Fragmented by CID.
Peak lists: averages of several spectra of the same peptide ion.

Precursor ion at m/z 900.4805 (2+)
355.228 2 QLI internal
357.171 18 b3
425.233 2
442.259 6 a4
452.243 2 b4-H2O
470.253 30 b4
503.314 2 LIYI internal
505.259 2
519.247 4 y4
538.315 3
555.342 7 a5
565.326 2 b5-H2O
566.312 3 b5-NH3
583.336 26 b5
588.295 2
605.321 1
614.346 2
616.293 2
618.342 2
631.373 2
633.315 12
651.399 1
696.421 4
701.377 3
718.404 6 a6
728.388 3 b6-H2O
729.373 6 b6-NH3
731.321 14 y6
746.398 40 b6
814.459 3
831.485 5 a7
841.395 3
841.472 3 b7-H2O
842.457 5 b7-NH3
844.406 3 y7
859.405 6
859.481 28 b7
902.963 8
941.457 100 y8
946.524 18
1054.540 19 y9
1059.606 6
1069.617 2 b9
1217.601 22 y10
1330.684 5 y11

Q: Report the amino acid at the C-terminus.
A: Arginine (R)

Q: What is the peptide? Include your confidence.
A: LDQLIYIPLPDEQSR
ID confidence: 0.99